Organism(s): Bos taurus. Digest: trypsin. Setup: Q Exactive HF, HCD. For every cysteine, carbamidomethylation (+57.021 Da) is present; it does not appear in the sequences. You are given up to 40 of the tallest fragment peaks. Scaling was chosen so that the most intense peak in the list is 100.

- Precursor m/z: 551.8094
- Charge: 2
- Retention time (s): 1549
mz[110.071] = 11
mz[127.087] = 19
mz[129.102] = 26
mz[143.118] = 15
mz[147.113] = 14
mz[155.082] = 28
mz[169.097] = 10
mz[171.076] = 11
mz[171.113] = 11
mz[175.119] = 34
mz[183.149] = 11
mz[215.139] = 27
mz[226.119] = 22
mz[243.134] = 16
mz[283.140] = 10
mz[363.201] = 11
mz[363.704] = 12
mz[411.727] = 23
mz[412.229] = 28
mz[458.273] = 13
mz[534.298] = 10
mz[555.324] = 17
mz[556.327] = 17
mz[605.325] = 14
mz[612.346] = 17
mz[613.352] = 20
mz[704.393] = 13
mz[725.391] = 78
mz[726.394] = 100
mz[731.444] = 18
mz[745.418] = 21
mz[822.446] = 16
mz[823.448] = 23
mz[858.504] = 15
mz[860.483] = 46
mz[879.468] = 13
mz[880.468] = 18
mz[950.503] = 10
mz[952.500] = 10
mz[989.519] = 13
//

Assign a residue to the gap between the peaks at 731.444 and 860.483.
Gap: 129.039 | Match: glutamate (E) | Residue mass: 129.043

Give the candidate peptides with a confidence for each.
LEETQTLLR
Assignment confidence: confident

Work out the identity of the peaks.
y(1): 175.119
y(6): 731.444
y(7): 860.483
y(8): 989.519
b(2): 243.134
a(2): 215.139

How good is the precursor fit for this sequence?
That is an error of +1.1 ppm, since the calculated m/z is 551.8088.

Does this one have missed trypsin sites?
No.

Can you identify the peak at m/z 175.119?
Ion: y(1). m/z: 175.119. Corresponds to the last residue (R), charge 1+.

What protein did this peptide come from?
Dynactin subunit 1 (DCTN1, A0A3Q1LJA4), residues 1036 to 1044.